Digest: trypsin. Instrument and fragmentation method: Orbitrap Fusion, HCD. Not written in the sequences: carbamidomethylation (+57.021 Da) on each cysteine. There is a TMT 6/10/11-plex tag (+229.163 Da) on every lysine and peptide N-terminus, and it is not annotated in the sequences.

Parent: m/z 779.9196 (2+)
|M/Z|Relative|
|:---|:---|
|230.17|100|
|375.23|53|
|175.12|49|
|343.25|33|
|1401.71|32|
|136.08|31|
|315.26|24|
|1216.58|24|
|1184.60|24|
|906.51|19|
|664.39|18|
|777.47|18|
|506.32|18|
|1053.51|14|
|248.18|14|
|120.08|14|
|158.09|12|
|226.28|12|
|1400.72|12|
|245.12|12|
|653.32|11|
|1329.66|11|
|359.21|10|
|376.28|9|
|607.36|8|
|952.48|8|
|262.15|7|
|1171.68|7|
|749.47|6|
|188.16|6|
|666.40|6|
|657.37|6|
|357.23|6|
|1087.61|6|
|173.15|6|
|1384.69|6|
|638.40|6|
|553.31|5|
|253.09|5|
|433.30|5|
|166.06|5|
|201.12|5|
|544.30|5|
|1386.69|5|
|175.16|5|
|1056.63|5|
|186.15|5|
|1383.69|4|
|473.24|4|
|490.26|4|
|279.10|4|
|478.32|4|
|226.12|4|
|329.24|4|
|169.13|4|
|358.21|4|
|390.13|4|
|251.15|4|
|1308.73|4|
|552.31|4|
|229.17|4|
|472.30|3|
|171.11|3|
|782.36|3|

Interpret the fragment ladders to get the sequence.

Precursor m/z 779.9196 at 2+ works out to 1557.825 Da neutral mass.

Series: y; read from: C-terminus; start: water plus a proton (19.018):
y1 175.12: +156.10 = R
y2 262.15: +87.03 = S
y3 375.23: +113.08 = L/I
y4 490.26: +115.03 = D
y5 653.32: +163.06 = Y
y6 782.36: +129.04 = E
y8 952.48: +170.12 = tentatively A + V, or G + L/I, order unknown
y9 1053.51: +101.03 = T
y10 1216.58: +163.07 = Y
Between the last y ion and the whole peptide (MH+): 342.25 = L/I with the terminal +229.16

b series (read from the N-terminus; start 1.007, a proton):
b1 343.25: +342.24 = L/I with the terminal +229.16
b2 506.32: +163.07 = Y
b3 607.36: +101.04 = T
b4 664.39: +57.03 = G
b5 777.47: +113.08 = L/I
b6 906.51: +129.04 = E
b8 1184.60: +278.09 = tentatively D + Y, or F + M, or M + M(+15.99), order unknown
Interval from the last b ion to the full peptide (MH+ less H2O): 356.22 = an unread stretch

LYTGLEYDLSR is the matched peptide, and its calculated mass is 1557.824 Da. Telling L from I takes more than these masses.

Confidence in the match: 99%
Fragment assignments: 136.08 is imm. Y; 158.09 is y1-NH3; 171.11 is GL internal; 175.12 is y1; 201.12 is LS internal; 230.17 is intact tag; 245.12 is y2-NH3; 262.15 is y2; 279.10 is YD internal; 315.26 is a1; 343.25 is b1; 357.23 is y3-H2O; 375.23 is y3; 473.24 is y4-NH3; 478.32 is a2; 490.26 is y4; 506.32 is b2; 607.36 is b3; 653.32 is y5; 664.39 is b4; 749.47 is a5; 777.47 is b5; 782.36 is y6; 906.51 is b6; 952.48 is y8; 1053.51 is y9; 1184.60 is b8; 1216.58 is y10